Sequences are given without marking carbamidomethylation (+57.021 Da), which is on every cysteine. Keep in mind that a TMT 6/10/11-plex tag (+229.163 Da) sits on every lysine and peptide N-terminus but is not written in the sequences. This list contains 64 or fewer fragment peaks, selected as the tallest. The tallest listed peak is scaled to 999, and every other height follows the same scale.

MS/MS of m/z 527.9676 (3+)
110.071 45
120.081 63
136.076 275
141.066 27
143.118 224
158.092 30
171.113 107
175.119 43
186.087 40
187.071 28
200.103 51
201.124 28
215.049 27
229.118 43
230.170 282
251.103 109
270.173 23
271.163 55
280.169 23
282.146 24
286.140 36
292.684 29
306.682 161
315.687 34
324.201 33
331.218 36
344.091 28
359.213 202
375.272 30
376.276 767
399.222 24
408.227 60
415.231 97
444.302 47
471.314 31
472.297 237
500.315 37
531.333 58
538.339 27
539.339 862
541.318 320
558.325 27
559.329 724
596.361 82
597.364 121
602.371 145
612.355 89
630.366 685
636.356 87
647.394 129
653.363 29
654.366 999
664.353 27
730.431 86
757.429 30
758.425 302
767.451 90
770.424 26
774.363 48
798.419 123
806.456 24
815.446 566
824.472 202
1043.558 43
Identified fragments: 376.276: y1, 539.339: y2, 270.173: y2^2, 654.366: y3, 767.451: y4, 824.472: y5, 359.213: b1, 472.297: b2, 559.329: b3, 630.366: b4, 758.425: b5, 815.446: b6, 1043.558: b8, 636.356: y3-H2O, 806.456: y5-H2O, 541.318: b3-H2O, 798.419: b6-NH3, 331.218: a1, 444.302: a2, 531.333: a3, 602.371: a4, 730.431: a5, 143.118: internal GL-CO, 158.092: internal QG-CO, 171.113: internal GL, 186.087: internal QG, 200.103: internal AQ, 201.124: internal LS, 229.118: internal LD, 286.140: internal GLD, 136.076: immonium Y, 230.170: intact tag
Possible identities:
#1 ELSAQGLDYK: confident, 99%
Modifications: only the fixed ones; Calculated monoisotopic mass: 1580.8816 Da; Precursor mass error: -0.4 ppm; Share of listed intensity explained: 82%; Order taken from the database: none

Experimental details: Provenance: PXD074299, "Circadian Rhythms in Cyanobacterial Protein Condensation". The sample material stems from Synechococcus elongatus PCC 7942 = FACHB-805. Conditions of this sample: strain: PCC 7942; time: dawn; extract: soluble supernatant fraction. Proteins were digested with trypsin. Instrument used: Orbitrap Fusion Lumos. Fragmentation used: HCD.